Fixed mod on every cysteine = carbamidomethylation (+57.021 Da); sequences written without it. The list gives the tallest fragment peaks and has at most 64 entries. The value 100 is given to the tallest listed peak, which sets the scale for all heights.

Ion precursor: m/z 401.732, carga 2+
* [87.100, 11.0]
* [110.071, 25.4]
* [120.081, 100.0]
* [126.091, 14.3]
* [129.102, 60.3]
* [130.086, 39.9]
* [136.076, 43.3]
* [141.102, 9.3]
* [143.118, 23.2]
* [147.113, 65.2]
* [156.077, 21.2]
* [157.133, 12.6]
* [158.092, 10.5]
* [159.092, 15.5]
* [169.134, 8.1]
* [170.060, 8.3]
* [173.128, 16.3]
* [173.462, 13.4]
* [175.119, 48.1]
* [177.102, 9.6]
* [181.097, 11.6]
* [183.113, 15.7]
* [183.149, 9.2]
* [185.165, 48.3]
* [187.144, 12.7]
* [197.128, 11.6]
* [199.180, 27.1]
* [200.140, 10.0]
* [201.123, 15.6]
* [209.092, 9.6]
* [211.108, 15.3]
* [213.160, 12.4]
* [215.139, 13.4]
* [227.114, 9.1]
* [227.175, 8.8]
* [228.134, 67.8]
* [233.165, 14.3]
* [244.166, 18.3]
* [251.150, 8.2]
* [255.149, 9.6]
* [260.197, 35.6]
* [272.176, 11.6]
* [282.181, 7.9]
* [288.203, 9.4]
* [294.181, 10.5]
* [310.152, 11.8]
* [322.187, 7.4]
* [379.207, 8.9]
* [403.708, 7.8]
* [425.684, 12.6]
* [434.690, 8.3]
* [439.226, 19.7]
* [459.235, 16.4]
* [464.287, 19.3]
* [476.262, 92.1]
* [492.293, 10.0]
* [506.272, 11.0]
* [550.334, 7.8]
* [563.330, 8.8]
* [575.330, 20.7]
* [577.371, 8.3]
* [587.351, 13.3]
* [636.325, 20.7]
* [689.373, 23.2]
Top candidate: LNVPGFR, high, 99%
Calculated mass: 801.4497 Da | Matched intensity: 32% | Cleavages seen: 6 of 6 | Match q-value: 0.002
Annotation:
- 120.081: Imm-F
- 158.092: y_1-NH3+
- 175.119: y_1+
- 200.140: a_2+
- 211.108: b_2-NH3+
- 228.134: b_2+
- 322.187: y_2+
- 379.207: y_3+
- 459.235: y_4-NH3+
- 476.262: y_4+
- 575.330: y_5+
- 689.373: y_6+

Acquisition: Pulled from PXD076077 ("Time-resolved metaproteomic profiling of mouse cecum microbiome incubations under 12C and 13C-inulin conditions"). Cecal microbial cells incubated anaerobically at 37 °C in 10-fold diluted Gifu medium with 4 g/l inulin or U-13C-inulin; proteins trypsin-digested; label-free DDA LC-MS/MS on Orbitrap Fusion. Cleavage enzyme: trypsin. Fragmentation was carried out by HCD, with Orbitrap Fusion as the instrument.